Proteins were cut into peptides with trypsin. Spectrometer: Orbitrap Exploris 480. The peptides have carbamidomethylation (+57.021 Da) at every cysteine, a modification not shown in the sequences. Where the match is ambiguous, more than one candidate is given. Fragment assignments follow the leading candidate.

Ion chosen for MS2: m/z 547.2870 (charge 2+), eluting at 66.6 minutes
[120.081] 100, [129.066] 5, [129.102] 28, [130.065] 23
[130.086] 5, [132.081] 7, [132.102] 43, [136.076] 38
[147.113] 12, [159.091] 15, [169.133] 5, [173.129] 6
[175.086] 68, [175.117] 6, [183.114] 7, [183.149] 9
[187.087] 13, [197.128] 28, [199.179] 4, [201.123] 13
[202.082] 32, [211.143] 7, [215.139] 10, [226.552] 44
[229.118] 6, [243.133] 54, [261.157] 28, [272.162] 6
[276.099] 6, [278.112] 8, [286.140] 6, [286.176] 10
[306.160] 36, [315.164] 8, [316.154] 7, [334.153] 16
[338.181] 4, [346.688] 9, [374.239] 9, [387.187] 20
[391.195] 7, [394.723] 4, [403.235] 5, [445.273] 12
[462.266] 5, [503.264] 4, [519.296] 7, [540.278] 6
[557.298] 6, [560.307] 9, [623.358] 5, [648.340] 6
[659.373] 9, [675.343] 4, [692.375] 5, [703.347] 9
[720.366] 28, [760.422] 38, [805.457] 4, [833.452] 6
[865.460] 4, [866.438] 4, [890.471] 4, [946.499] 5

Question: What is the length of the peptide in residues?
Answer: The peptide is 9 residues long.

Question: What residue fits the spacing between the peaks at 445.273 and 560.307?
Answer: The peaks are 115.034 apart, matching aspartate (D) with residue mass 115.027.

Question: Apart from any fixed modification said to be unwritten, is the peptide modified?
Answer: No, there is none to report.

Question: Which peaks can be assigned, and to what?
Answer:
m/z 120.08: imm. F
m/z 129.10: y1-H2O
m/z 130.09: y1-NH3
m/z 147.11: y1
m/z 159.09: imm. W
m/z 261.16: y2
m/z 286.14: int(VDA)
m/z 306.16: a2
m/z 334.15: b2
m/z 374.24: y3
m/z 387.19: int(TVDA)
m/z 445.27: y4
m/z 560.31: y5
m/z 659.37: y6
m/z 760.42: y7
m/z 946.50: y8

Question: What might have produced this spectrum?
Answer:
1. FWTVDAINK - high, 99%

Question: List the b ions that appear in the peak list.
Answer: b2.

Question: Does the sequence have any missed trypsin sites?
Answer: The peptide contains none.

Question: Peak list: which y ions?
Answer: y1, y2, y3, y4, y5, y6, y7 and y8.

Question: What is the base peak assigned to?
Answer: Ion: imm. F. m/z: 120.081. Corresponds to the immonium ion of phenylalanine.